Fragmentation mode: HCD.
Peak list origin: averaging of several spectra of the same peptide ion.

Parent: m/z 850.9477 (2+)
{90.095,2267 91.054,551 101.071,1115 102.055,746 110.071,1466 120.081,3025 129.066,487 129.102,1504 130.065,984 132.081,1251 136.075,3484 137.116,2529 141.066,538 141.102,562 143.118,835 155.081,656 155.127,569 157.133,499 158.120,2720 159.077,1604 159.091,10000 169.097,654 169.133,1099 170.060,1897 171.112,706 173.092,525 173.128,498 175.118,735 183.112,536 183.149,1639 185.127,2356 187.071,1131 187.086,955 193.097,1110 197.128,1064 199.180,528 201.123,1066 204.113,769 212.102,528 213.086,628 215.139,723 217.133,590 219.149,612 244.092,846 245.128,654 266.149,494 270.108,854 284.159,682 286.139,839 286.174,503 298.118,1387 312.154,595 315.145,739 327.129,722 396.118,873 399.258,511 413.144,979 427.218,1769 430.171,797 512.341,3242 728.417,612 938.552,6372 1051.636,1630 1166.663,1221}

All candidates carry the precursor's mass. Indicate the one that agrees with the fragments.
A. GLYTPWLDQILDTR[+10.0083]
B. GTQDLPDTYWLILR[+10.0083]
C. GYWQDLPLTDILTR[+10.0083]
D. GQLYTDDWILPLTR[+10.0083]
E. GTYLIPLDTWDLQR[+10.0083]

The peptide is GYWQDLPLTDILTR[+10.0083] (C). In terms of matched b and y ions, the counts are 3 for A, 2 for B, 8 for C, 3 for D and 2 for E.

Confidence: very strong, 99%
Marked peaks:
ion	m/z
imm. Q	101.071
imm. Y	136.075
imm. W	159.091
y1	185.127
a2	193.097
y2	286.174
y3	399.258
int(PLTD)	427.218
int(WQD)	430.171
y4	512.341
y6	728.417
y8	938.552
y9	1051.636
y10	1166.663